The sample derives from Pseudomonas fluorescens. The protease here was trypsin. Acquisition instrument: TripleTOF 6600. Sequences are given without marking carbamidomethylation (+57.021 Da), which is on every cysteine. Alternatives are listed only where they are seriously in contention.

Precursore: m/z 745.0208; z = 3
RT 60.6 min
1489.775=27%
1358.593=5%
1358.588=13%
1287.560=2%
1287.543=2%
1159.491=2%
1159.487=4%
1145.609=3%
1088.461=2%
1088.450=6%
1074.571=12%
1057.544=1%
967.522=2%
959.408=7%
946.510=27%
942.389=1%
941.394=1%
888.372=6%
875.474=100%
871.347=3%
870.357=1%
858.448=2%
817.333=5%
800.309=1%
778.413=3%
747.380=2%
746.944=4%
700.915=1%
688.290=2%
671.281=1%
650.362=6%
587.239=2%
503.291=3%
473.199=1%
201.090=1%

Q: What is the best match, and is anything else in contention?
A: TDQQNTEAAEAQAPQFSLQR - confident, 99%

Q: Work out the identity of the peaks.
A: b4 at 473.199, y4 at 503.291, b5 at 587.239, y5 at 650.362, b6 at 688.290, y6 at 778.413, b7-NH3 at 800.309, b7 at 817.333, y7-NH3 at 858.448, b8-H2O at 870.357, b8-NH3 at 871.347, y7 at 875.474, b8 at 888.372, b9-H2O at 941.394, b9-NH3 at 942.389, y8 at 946.510, b9 at 959.408, y9-NH3 at 1057.544, y9 at 1074.571, b10 at 1088.450, y10 at 1145.609, b11 at 1159.487, b12 at 1287.543, b13 at 1358.588

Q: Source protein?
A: Protein-export protein SecB (secB, A0A5E6Q566), residues 2 to 21.

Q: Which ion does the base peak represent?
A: m/z 875.474 represents y7, namely the last 7 residues (PQFSLQR), charge 1+.

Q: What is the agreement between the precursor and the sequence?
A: Taking 745.0208 as the calculated m/z, the error equals -0.1 ppm.

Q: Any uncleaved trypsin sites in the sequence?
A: There are none.